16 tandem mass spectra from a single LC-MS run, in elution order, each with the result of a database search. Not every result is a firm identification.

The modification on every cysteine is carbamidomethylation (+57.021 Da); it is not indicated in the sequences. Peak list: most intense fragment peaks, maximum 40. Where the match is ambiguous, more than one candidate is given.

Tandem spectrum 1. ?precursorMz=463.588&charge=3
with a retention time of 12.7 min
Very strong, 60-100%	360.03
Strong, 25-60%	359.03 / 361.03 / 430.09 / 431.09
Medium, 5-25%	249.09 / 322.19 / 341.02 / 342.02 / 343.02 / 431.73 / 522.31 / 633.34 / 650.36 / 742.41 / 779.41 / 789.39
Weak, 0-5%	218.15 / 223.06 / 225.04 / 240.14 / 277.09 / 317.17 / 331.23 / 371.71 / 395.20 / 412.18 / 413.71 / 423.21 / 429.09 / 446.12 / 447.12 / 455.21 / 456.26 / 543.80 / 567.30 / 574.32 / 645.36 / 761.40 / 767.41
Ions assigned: y2 218.15, y3 331.23, y6 574.32, y7 645.36, y8 742.41, y8²⁺ 371.71, y11²⁺ 543.80
Call: TK[Lactyl]SEKPAGADLAK via the M+1 peak (about even)

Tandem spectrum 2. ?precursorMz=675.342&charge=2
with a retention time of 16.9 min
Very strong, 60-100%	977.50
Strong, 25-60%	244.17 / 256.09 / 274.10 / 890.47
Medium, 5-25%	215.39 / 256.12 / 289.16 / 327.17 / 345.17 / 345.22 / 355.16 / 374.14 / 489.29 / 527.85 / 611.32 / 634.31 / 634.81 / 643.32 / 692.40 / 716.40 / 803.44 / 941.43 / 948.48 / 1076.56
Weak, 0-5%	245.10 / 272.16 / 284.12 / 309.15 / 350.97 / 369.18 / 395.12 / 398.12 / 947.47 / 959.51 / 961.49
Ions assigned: y2 289.16, y5 716.40, y6 803.44, y7 890.47, y8 977.50, y9 1076.56, b3 274.10, b3-H2O 256.09, b4-H2O 355.16
Call: ADSVSSSNIK[Lactyl]NR (highly likely)
Chemical formula: C53H92N18O23 | Monoisotopic mass: 1348.6583 Da

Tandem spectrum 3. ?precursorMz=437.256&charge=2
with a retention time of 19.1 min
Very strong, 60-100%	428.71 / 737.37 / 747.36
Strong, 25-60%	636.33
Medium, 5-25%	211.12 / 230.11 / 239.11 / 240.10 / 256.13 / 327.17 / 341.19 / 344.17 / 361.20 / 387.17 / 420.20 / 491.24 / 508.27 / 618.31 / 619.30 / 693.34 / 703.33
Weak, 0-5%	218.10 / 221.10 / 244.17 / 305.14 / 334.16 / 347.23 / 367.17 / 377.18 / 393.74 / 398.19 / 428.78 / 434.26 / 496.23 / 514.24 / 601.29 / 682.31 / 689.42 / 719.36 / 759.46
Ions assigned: y2 347.23, y3 434.26, b2 230.11, b3 327.17
Call: TQPISK[Lactyl]K (less likely); else TQPISKK[Lactyl] (less likely)
Localization is not certain.

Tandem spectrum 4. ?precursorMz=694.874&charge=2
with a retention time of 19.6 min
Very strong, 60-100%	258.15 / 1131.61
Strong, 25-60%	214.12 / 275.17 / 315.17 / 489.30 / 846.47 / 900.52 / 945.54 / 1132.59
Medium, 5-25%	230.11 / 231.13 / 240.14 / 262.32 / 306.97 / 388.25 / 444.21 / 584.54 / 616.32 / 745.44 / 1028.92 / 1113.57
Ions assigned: y2 275.17, y3 388.25, y4 489.30, y7 846.47, y8 945.54, y10 1131.61, b2 258.15, b3 315.17, b4 444.21, b2-H2O 240.14, internal TQ 230.11
Call: GK[Lactyl]GEVTQQTIQK (more likely than not)

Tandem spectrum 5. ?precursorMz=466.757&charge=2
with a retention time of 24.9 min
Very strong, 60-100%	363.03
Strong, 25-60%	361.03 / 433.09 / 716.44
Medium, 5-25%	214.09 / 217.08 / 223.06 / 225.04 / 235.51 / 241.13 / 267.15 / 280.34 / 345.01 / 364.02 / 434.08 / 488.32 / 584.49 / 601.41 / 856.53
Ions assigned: y3 488.32, y4 601.41, y5 716.44, b2 217.08
Call: SEDIK[Lactyl]IR (highly likely)
Chemical formula: C39H69N11O15 | Monoisotopic mass: 931.4975 Da

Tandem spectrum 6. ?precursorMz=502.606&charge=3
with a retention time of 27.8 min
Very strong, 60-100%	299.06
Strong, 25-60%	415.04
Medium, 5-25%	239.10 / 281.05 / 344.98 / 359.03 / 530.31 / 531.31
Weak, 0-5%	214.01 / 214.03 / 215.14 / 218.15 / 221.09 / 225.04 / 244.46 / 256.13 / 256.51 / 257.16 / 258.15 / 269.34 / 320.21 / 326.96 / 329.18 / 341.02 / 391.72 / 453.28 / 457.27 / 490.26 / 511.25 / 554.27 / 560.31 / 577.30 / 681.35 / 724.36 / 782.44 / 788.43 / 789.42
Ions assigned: y4 490.26, y5 577.30, y6 724.36, b2 329.18, b3 457.27, b6 782.44, b6²⁺ 391.72, y2-H2O 257.16, y2-NH3 258.15
Call: K[Lactyl]QKPLDFSTNQK (less likely)

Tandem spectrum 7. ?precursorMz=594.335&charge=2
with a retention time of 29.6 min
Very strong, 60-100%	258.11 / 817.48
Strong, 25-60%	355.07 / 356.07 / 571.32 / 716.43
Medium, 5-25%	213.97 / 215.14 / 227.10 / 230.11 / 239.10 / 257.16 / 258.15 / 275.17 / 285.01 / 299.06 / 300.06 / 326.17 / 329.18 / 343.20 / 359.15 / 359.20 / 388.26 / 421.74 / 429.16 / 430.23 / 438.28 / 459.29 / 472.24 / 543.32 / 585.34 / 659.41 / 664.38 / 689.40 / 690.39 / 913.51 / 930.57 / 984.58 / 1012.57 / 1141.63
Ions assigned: y2 275.17, y3 388.26, y4 459.29, y5 659.41, y6 716.43, y7 817.48, y8 930.57, b3 258.11, b5 472.24, y2-H2O 257.16, y2-NH3 258.15, a3 230.11, internal IT 215.14, internal GK[Lactyl]A 329.18, internal TGK[Lactyl] 359.20, internal TGK[Lactyl]A 430.23
Call: GAEITGK[Lactyl]AIQK (highly likely)
Chemical formula: C51H90N14O18 | Monoisotopic mass: 1186.6558 Da

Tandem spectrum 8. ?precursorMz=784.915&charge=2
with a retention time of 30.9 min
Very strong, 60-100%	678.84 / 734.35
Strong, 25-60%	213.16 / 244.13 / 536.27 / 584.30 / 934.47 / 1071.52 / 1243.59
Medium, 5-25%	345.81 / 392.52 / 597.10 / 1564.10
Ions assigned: y6 734.35, y7 934.47, y8 1071.52, y8²⁺ 536.27, y10 1243.59, y11²⁺ 678.84, b2 213.16
Call: LVIGDHK[Lactyl]STSHFR (about even)

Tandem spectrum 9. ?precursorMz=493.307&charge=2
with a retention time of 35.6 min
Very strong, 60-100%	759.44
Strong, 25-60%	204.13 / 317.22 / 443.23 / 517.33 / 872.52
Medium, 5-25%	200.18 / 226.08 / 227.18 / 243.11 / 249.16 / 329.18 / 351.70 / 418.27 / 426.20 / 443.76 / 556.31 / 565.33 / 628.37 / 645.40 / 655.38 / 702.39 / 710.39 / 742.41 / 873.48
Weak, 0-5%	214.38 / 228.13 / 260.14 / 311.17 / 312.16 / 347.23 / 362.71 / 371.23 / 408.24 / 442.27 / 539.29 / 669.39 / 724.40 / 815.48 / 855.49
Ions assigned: y2 204.13, y3 317.22, y4 517.33, y5 645.40, y6 759.44, y7 872.52, b2 227.18, b5 669.39, y5-NH3 628.37, y6-NH3 742.41, y7-NH3 855.49, internal LN 228.13, internal NQ 243.11, internal QK[Lactyl] 329.18, internal K[Lactyl]LG 371.23, internal QK[Lactyl]L 442.27, internal NQK[Lactyl] 443.23, internal LNQK[Lactyl] 556.31
Call: LLNQK[Lactyl]LGK (more likely than not)

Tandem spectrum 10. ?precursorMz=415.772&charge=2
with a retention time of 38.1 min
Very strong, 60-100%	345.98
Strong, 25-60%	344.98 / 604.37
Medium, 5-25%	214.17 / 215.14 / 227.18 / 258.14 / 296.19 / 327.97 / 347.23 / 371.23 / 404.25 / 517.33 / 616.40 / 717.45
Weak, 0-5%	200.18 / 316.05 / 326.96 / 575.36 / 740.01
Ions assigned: y2 347.23, y3 404.25, y4 517.33, y5 604.37, y6 717.45, b2 227.18, internal SLG 258.14, internal LGK[Lactyl] 371.23
Call: IISLGK[Lactyl]K (about even); else LLSLKEK (less likely)
The evidence is split between these peptides.

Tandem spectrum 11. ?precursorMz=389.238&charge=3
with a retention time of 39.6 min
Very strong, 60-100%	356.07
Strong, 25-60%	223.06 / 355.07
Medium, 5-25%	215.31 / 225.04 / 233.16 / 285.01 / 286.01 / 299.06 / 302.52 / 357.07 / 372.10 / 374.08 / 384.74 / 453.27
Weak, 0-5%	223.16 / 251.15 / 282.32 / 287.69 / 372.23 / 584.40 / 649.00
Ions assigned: y8²⁺ 453.27, y8³⁺ 302.52, b3-NH3 372.23, a2 233.16
Call: IFKIPPPPGK[Lactyl] (less likely)

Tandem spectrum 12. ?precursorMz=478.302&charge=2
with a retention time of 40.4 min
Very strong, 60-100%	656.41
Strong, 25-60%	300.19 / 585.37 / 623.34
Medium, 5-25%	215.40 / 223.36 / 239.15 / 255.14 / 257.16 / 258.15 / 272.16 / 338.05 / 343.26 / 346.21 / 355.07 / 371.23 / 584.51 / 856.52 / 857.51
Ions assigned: y5 585.37, y6 656.41, y7 856.52, b2 300.19, b3 371.23, y2-NH3 255.14, internal K[Lactyl]A 272.16
Call: VK[Lactyl]AIISPR (about even)

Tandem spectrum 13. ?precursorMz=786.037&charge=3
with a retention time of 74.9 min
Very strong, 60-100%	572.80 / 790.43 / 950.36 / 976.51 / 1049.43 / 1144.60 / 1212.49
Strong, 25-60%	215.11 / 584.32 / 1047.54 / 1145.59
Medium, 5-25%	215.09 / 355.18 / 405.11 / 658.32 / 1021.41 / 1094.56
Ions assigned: y6 790.43, y7 976.51, y8 1047.54, y9 1144.60, y9²⁺ 572.80, b9 950.36, b10 1049.43, b11 1212.49
Call: YFSGAHDGDVYPAWSQK[Lactyl]VEK (about even)

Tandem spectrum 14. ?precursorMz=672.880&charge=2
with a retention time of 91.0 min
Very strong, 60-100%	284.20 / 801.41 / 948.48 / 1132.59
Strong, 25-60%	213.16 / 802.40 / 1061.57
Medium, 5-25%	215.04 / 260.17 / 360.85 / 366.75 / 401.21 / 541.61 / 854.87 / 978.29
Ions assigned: y6 801.41, y6²⁺ 401.21, y7 948.48, y8 1061.57, y9 1132.59, b2 213.16, b3 284.20
Call: IVALFPK[Lactyl]DVDR (about even)

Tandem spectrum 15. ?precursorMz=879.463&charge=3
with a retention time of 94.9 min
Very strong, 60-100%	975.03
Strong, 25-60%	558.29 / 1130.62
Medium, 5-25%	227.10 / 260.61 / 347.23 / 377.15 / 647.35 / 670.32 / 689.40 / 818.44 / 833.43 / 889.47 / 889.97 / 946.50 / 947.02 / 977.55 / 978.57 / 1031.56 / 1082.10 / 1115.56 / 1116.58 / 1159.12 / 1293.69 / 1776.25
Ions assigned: y6 689.40, y7 818.44, y8 889.47, y10 1115.56, y10²⁺ 558.29, y15²⁺ 833.43, y16²⁺ 889.97, y17²⁺ 946.50, y18²⁺ 975.03, y19²⁺ 1031.56, y20²⁺ 1082.10, y21²⁺ 1130.62, y22²⁺ 1159.12, b7-H2O 670.32, internal PE 227.10
Call: GDFGPTLGLLRPAPEPEAEGSAVK[Lactyl]R (more likely than not)

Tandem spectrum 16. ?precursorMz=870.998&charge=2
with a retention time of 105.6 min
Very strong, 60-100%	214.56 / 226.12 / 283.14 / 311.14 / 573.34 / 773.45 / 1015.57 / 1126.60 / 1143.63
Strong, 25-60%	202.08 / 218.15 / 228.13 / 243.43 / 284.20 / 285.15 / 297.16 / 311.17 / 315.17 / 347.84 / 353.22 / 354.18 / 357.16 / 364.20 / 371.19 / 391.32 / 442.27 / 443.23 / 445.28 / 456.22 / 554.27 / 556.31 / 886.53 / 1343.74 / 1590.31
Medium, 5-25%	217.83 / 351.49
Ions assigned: y2 218.15, y4 445.28, y5 573.34, y6 773.45, y7 886.53, y8 1015.57, y9 1143.63, y11 1343.74, b3 284.20, y5-NH3 556.31, y9-NH3 1126.60, internal NS 202.08, internal IN 228.13, internal GIN 285.15, internal INS-H2O 297.16, internal INS 315.17
Call: LGINSLQELK[Lactyl]QNIAK (more likely than not)

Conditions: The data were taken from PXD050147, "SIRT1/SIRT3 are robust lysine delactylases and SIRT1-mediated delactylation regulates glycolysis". The sample was obtained from Homo sapiens. Recorded for this sample: strain: HepG2; material: cells; health: hepatoblastoma; genotype: SIRT1 knockout; extract: lysine lactylation peptide enrichment (pan anti-Kla). Digestion was done with trypsin. Acquired on Q Exactive HF with HCD.